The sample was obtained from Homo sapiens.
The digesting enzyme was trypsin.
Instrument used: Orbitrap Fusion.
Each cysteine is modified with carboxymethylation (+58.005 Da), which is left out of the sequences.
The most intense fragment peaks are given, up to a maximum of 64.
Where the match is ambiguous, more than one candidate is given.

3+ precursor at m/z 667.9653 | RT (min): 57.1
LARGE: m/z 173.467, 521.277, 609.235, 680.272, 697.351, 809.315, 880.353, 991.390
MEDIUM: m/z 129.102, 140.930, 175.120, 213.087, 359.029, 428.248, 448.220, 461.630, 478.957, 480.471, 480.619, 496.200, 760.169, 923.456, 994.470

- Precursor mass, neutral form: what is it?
  (m/z − 1.00728) × 3 = 2000.874 Da.

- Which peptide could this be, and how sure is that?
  {"IKADPDGPEAQAEACSGER": "confident, 99%"}

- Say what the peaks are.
  680.272 is y6+; 880.353 is y8+; 809.315 is y7+; 609.235 is y5+; 991.390 is y9-NH3+; 697.351 is b7+; 923.456 is b9+; 448.220 is y4+; 175.120 is y1+; 428.248 is b4+; 496.200 is y9-NH3++; 213.087 is internal DP